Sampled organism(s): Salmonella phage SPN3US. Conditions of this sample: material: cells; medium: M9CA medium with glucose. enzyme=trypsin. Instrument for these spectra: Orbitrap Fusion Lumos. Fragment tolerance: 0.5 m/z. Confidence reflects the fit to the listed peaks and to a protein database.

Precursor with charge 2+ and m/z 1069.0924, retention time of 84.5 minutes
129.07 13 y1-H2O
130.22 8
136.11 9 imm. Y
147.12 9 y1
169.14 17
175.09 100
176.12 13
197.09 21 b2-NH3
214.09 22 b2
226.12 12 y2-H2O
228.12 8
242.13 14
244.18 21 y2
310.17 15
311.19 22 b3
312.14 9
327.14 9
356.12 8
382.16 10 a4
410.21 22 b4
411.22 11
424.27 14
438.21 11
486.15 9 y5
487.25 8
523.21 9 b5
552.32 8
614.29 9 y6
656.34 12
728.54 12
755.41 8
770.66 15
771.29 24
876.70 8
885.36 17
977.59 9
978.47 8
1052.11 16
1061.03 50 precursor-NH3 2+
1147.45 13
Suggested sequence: VNPVLQLNLANAYLQGGQPK (confidence 0.90)
Modifications: none
Elemental formula: C96H157N27O28
Precursor error: +0.5 ppm
Matched intensity: 38%
Backbone bonds with an ion: 8 of 19
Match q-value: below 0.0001
Residues the ladder does not order: V1-N2, Q6-L14, G16-Q18